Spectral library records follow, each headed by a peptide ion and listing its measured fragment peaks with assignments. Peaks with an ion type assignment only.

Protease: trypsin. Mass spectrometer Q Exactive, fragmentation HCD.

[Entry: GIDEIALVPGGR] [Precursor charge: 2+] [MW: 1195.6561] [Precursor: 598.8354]
       MZ         I assignment
=============================
   86.097       289 immonium L/I
  143.118       310        a2
  158.093        28    y1-NH3
  171.113       190        b2
  175.119        49        y1
  185.128        34 internal IA
  217.082        49 internal DE-CO
  245.077       304 internal DE
  286.139       240        b3
  358.161       140 internal IDE
  369.187       113    y4-NH3
  386.214       852        y4
  387.181        38        a4
  397.174        56    b4-H2O
  415.183       253        b4
  429.197        50 internal DEIA
  485.283       365        y5
  500.272        90        a5
  528.268        47        b5
  581.296        35    b6-H2O
  669.404       999        y7
  712.387        38        b7
  782.488       270        y8
  911.530        73        y9
 1026.556       130       y10
END
Est. probability: 99%

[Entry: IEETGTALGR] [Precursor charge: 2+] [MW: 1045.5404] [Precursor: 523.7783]
       MZ         I assignment
=============================
   84.045        70 immonium E-H2O
   86.097       999 immonium L/I
  102.056       103 immonium E
  175.119       183        y1
  215.139       898        a2
  232.140       159        y2
  243.134       764        b2
  259.092        75 internal EE
  329.187        34 y7-H2O^2+
  345.224       126        y3
  372.175        74        b3
  416.262       153        y4
  517.310       103        y5
  574.331       367        y6
  675.378       523        y7
  786.410       155    y8-H2O
  804.419       874        y8
  915.447        63    y9-H2O
  933.456       211        y9
END
Est. probability: 99%

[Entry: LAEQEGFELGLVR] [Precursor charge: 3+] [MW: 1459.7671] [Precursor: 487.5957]
       MZ         I assignment
=============================
  102.055       252 immonium E
  120.081       927 immonium F
  143.118        86 internal LG-CO
  171.113        80 internal LG
  175.119       420        y1
  215.139       244 internal EL-CO
  243.134        85 internal EL
  257.161        87    y2-NH3
  274.187       134        y2
  277.119       106 internal FE
  296.160       167    b3-H2O
  387.272        85        y3
  444.292       999        y4
  557.377       517        y5
  686.419       273        y6
END
Est. probability: 99%

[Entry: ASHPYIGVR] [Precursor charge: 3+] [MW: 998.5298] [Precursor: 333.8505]
       MZ         I assignment
=============================
   70.066       236 immonium P
   72.082       187 immonium V
   86.097       999 immonium L/I
  110.072       201 immonium H
  136.076       204 immonium Y
  158.092       103    y1-NH3
  175.119       406        y1
  296.135       161        b3
  331.209       624        y3
  444.295       112        y4
  556.251       147        b5
  704.409       325        y6
END
Est. probability: 99%

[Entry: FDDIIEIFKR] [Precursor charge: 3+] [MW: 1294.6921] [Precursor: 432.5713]
       MZ         I assignment
=============================
  102.055        79 immonium E
  120.081       999 immonium F
  175.119        84        y1
  201.123       127 internal DI-CO
  229.118        67 internal DI
  231.061        35 internal DD
  235.107        91        a2
  243.134        34 internal IE
  263.102        46        b2
  344.145        95 internal DDI
  378.130        41        b3
  403.249        80     y6^2+
  450.281        82        y3
  459.792        39     y7^2+
  517.305        45     y8^2+
  563.366       113        y4
  574.818        60     y9^2+
  692.408       229        y5
  805.491       156        y6
END
Est. probability: 99%